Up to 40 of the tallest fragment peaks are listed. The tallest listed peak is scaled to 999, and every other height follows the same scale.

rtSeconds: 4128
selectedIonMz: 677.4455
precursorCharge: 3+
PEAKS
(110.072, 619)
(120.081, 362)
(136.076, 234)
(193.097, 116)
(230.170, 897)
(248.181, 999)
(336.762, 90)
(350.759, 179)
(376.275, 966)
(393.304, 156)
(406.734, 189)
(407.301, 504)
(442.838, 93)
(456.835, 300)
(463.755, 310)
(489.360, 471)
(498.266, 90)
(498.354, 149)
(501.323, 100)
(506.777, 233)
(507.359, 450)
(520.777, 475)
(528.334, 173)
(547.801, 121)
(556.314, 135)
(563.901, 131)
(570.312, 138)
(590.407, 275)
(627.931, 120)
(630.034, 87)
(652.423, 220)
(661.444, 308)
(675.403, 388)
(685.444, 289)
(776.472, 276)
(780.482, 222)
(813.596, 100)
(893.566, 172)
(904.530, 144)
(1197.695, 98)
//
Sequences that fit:
#1 (+229.16)-K(+229.16)LLVTLQDATIK(+229.16): 99%
Calculated mass: 2029.3119 Da
Precursor error: +1.3 ppm
Share of listed intensity explained: 49%
Bonds covered: 10 of 11
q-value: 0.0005
Organism: Gadus morhua
Precursor neutral mass: 2029.315 Da
Peak assignments:
- 376.275: y1
- 489.360: y2
- 590.407: y3
- 661.444: y4
- 776.472: y5
- 904.530: y6
- 350.759: b2²⁺
- 813.596: b3
- 407.301: b3²⁺
- 456.835: b4²⁺
- 507.359: b5²⁺
- 563.901: b6²⁺
- 627.931: b7²⁺
- 685.444: b8²⁺
- 498.354: b5-H2O²⁺
- 230.170: intact tag

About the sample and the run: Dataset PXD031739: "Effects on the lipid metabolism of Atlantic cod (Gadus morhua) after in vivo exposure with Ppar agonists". Organism of origin: Gadus morhua. The sample: material: liver. Digestion of the proteins employed trypsin. For these measurements the instrument was Q Exactive and fragmentation was done by HCD.